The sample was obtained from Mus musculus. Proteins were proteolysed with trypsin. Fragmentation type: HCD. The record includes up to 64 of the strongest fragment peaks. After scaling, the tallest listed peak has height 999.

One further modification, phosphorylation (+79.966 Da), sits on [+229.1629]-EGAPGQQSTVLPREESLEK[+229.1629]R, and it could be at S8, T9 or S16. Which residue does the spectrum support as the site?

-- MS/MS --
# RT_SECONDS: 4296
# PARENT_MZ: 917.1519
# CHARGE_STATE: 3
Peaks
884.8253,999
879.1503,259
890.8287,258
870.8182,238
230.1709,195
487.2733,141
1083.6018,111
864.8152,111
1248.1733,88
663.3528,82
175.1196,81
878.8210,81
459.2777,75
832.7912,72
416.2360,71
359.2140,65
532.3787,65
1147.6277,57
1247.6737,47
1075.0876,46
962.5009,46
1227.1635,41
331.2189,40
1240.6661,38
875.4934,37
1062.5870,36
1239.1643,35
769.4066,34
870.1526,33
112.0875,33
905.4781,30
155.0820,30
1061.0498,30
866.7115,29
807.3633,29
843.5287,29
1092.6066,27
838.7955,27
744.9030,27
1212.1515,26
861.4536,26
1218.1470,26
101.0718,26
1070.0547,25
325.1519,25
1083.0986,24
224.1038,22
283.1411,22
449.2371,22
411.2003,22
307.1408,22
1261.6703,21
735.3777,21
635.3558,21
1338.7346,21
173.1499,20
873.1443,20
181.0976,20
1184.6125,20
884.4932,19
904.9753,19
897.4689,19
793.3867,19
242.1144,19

Evidence: b15++ at 904.9753 and b10 at 1184.6125. Fits S16. Does not fit T9. S16, not S8, is consistent with b15++ at 904.9753 and b10 at 1184.6125. Assigned site S16: [+229.1629]-EGAPGQQSTVLPREES[+79.9663]LEK[+229.1629]R.

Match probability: 98%
Peaks accounted for: {"y1": 175.1196, "y2": 532.3787, "b1": 359.2140, "b2": 416.2360, "b3": 487.2733, "b6": 769.4066, "b7": 897.4689, "b10": 1184.6125, "b15++": 904.9753, "y5-H3PO4": 843.5287, "y17-H3PO4++": 1083.0986, "a3": 459.2777, "precursor-H3PO4+++": 884.4932, "immonium Q": 101.0718, "immonium R-NH3": 112.0875, "cleaved tag": 230.1709, "b15++ 13C": 905.4781}